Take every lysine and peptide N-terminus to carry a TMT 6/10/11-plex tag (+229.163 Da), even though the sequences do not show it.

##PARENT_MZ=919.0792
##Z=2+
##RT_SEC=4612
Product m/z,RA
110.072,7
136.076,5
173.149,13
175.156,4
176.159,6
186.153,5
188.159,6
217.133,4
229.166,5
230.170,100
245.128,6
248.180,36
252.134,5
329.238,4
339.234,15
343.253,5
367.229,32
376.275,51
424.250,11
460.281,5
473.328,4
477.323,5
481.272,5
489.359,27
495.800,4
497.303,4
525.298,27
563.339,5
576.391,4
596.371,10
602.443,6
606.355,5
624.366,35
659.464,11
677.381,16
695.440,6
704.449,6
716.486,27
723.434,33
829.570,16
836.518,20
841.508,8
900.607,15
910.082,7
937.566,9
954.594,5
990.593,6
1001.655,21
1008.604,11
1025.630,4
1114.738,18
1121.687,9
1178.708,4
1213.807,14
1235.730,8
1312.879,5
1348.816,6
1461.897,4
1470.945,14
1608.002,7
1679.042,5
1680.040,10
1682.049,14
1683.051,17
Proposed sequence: HGTVVLTALGGILK 99%
Mods: only the fixed ones
Calculated monoisotopic mass: 1836.1602 Da
Mass error: -8.9 ppm
Backbone bonds with an ion: 13 of 13
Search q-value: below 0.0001
Organism: Equus caballus
Residues the ladder does not order: none
Interpreted peaks: y1 at 376.275, y2 at 489.359, y3 at 602.443, y4 at 659.464, y5 at 716.486, y6 at 829.570, y7 at 900.607, y8 at 1001.655, y9 at 1114.738, y10 at 1213.807, y11 at 1312.879, y13 at 1470.945, b1 at 367.229, b2 at 424.250, b3 at 525.298, b4 at 624.366, b5 at 723.434, b6 at 836.518, b7 at 937.566, b8 at 1008.604, b9 at 1121.687, b10 at 1178.708, b11 at 1235.730, b12 at 1348.816, b13 at 1461.897, b4-18 at 606.355, b7-18^2 at 460.281, b8-18 at 990.593, b8-18^2 at 495.800, a1 at 339.234, a3 at 497.303, a4 at 596.371, a5 at 695.440, precursor-18^2 at 910.082, immonium H at 110.072, tag ion at 230.170

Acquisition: The material is from Equus caballus. Conditions of this sample: strain: Warmblood; material: gluteus medius muscle; mixed groups: myofibrillar myopathy and control horses in one TMT10 set; extract: RIPA buffer protein extract, tryptic peptides. The digest was prepared with trypsin. What were the spectra measured on? Q Exactive HF.